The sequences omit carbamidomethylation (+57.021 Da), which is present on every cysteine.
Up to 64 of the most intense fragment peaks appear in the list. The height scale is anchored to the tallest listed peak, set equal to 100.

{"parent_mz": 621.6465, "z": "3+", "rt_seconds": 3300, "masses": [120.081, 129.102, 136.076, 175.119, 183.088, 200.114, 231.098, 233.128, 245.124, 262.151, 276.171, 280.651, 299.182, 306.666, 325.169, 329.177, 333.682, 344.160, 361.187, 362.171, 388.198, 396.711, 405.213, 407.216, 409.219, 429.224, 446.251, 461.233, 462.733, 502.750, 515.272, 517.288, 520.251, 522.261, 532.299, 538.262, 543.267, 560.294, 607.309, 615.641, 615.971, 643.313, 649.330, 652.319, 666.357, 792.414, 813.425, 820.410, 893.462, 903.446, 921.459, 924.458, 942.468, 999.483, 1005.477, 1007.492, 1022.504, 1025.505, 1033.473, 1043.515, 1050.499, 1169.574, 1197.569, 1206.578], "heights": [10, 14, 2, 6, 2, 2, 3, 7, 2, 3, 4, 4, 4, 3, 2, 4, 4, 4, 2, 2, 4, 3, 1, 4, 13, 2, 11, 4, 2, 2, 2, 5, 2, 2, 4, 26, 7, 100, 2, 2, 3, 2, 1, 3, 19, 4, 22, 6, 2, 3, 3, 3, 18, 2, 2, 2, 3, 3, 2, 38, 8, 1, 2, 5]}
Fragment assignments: 175.119 y1 +R, 262.151 y2 +S, 409.219 y3 +F, 538.262 y4 +E, 666.357 y5 +K, 333.682 y5++, 813.425 y6 +F, 407.216 y6++, 942.468 y7 +E, 1043.515 y8 +T, 522.261 y8++, 1206.578 y9 +Y, 652.319 y10++ +P, 200.114 b1 +(carb)-R, 299.182 b2 +V, 446.251 b3 +F, 560.294 b4 +N, 280.651 b4++, 329.177 b5++ +P, 820.410 b6 +Y, 921.459 b7 +T, 461.233 b7++, 1050.499 b8 +E, 1197.569 b9 +F, 245.124 y2-NH3, 520.251 y4-H2O, 649.330 y5-NH3, 325.169 y5-NH3++, 924.458 y7-H2O, 462.733 y7-H2O++, 1025.505 y8-H2O, 643.313 y10-H2O++, 429.224 b3-NH3, 543.267 b4-NH3, 903.446 b7-H2O, 1033.473 b8-NH3, 532.299 a4, 792.414 a6, 893.462 a7, 1022.504 a8, 1169.574 a9, 615.641 parent-H2O+++, 615.971 parent-NH3+++, 231.098 int TE, 276.171 int FK, 344.160 int PYT-H2O, 361.187 int VFN, 362.171 int PYT, 405.213 int EFK, 120.081 imm. F, 136.076 imm. Y
Top hit: (carb)-RVFNPYTEFKEFSR
Probability correct: 99%
Precursor error: +3.5 ppm
Cleavages seen: 13 of 13
Protein match: EF-hand domain-containing protein D2 (EFHD2, Q96C19)
Measured neutral mass: 1861.918 Da
Order taken from the database: none

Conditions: The origin of the sample is Homo sapiens. The sample: clinical group: histologically normal; time: adult; material: natural killer cells; extract: basic reversed-phase peptide fractionation; method: basic reversed-phase fractionation, LTQ Orbitrap Elite; fraction: 17. The protease used was trypsin. Fragmentation by HCD.